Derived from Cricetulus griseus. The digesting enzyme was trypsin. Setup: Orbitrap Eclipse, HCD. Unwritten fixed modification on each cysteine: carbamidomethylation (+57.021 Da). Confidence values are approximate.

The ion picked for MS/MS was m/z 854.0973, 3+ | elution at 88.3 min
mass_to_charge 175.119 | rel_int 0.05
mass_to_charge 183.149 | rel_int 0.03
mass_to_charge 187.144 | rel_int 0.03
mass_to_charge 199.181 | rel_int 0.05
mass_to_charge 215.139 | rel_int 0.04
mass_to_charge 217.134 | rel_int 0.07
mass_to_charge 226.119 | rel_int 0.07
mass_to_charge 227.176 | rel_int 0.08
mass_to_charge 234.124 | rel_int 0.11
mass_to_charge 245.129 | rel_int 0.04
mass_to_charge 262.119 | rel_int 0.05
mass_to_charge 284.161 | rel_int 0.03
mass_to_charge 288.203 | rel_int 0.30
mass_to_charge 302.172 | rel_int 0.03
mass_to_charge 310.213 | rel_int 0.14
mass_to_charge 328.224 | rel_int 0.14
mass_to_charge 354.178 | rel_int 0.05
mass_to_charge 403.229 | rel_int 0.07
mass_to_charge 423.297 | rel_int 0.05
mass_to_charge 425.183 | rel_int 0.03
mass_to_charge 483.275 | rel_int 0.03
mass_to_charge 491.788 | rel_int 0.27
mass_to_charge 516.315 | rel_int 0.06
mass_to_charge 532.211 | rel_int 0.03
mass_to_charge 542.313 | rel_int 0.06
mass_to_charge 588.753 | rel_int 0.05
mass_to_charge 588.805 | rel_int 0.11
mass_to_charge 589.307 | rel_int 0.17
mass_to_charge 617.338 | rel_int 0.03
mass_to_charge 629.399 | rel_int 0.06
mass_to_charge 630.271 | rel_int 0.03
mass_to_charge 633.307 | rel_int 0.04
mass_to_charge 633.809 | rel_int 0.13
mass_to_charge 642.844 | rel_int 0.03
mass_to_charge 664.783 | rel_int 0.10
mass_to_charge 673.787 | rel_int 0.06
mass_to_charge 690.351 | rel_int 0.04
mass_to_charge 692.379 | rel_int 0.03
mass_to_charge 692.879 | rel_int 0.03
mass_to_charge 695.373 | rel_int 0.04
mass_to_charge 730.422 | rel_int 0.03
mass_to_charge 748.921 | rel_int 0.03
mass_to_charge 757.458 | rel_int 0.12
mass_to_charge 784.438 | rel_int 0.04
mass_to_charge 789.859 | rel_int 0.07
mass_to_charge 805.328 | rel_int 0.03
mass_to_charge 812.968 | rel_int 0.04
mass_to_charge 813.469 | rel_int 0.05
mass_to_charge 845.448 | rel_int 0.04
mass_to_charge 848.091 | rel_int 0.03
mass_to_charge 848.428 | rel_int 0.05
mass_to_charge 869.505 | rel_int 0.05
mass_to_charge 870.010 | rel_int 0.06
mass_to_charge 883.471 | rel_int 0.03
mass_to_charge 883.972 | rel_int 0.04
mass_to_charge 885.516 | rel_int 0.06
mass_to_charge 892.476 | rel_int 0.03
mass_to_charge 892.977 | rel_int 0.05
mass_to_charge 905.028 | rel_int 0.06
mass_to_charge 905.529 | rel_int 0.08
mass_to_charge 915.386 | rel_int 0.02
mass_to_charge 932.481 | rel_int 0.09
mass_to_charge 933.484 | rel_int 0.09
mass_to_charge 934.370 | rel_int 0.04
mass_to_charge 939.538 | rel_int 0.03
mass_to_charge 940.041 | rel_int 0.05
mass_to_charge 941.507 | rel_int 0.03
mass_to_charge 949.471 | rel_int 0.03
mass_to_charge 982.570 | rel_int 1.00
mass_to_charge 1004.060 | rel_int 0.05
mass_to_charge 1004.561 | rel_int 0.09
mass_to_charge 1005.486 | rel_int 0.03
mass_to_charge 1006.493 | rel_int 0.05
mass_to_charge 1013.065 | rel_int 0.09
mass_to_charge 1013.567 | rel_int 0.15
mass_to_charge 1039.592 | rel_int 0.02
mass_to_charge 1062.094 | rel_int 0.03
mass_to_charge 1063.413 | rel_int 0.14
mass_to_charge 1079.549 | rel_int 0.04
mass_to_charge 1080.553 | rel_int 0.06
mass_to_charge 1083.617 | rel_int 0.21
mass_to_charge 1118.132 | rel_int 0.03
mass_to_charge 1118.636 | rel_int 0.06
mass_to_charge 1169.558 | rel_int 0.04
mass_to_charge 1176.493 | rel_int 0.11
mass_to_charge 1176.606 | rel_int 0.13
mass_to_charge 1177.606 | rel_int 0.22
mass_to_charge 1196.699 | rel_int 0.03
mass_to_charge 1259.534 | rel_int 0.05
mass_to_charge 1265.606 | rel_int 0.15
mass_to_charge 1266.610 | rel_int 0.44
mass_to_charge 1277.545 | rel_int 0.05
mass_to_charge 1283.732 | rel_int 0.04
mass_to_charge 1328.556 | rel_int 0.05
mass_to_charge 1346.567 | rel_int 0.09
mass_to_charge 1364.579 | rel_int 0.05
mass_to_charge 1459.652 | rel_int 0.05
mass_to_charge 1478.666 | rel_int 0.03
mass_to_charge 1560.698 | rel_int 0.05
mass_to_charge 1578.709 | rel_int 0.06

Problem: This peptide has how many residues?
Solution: 21 amino acid residues.

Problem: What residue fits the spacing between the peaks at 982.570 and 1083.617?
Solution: Observed 101.047, residue mass 101.048, matched to threonine (T).

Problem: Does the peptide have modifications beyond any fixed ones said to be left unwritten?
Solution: No.

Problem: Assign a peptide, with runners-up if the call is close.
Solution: NFYNEHEEITSLTPQQLIDLR
Confidence: 0.99
Alternative assignments: none found

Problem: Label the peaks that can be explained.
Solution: y1 (175.119), IT-CO internal (187.144), LI-CO internal (199.181), IT internal (215.139), PQ internal (226.119), LI internal (227.176), a2 (234.124), b2 (262.119), ITS-H2O internal (284.161), y2 (288.203), ITS internal (302.172), PQQ internal (354.178), y3 (403.229), b3 (425.183), y8-NH3(2+) (483.275), y8(2+) (491.788), y4 (516.315), b8(2+) (532.211), y9(2+) (542.313), b9(2+) (588.753), y5 (629.399), b10-H2O(2+) (630.271), b11-H2O(2+) (673.787), PQQLID internal (695.373), y6 (757.458), b13(2+) (789.859), b6 (805.328), prec-H2O(3+) (848.091), prec-NH3(3+) (848.428), y7 (885.516), b7 (934.370), y8 (982.570), b8 (1063.413), y9 (1083.617), b9 (1176.493), y10 (1196.699), b10-H2O (1259.534), b10 (1277.545), y11 (1283.732), b11-H2O (1346.567), b11 (1364.579), b12-H2O (1459.652), b13-H2O (1560.698), b13 (1578.709)
Probably mixed in: KLPPLPSLTSQPHQVLASEPIPFSDLQQVSR, charge 4, m/z 853.22; its peaks: y5 (617.338), y6 (730.422), y7 (845.448), y8 (932.481), y9 (1079.549), y10 (1176.606)